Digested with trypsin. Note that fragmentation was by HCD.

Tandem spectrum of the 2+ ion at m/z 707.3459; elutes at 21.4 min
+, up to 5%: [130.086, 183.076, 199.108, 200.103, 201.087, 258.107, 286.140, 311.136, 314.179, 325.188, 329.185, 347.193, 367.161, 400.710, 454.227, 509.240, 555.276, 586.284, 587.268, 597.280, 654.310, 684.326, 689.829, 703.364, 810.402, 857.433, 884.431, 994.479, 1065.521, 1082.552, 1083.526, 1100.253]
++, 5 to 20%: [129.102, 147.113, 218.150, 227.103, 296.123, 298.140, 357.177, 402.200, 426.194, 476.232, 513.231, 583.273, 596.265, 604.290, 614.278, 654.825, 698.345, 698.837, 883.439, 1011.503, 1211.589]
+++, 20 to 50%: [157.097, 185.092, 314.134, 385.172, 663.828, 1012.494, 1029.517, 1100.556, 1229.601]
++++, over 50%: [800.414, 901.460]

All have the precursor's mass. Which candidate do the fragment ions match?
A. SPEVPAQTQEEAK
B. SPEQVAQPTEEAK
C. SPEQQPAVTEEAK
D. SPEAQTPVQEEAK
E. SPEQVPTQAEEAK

Chosen: D (SPEAQTPVQEEAK).

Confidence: 99%
Fragment ions:
129.102  y1-H2O+
130.086  y1-NH3+
147.113  y1+
157.097  a2+
183.076  int(EA-H2O)
185.092  b2+
199.108  int(TP)
200.103  int(AQ)
201.087  int(EA)
218.150  y2+
227.103  int(PE)
258.107  int(QE)
286.140  a3+
296.123  b3-H2O+
298.140  int(PEA)
314.134  b3+
325.188  int(PVQ)
329.185  y3-H2O+
347.193  y3+
357.177  a4+
367.161  b4-H2O+
385.172  b4+
400.710  y7++
454.227  int(PVQE)
476.232  y4+
513.231  b5+
583.273  int(PVQEE)
586.284  y5-H2O+
587.268  y5-NH3+
596.265  b6-H2O+
604.290  y5+
614.278  b6+
654.310  int(PVQEEA)
654.825  y12-H2O++
663.828  y12++
698.345  precursor-H2O++
698.837  precursor-NH3++
703.364  y6+
800.414  y7+
810.402  b8+
884.431  y8-NH3+
901.460  y8+
1011.503  y9-H2O+
1012.494  y9-NH3+
1029.517  y9+
1082.552  y10-H2O+
1083.526  y10-NH3+
1100.556  y10+
1211.589  y11-H2O+
1229.601  y11+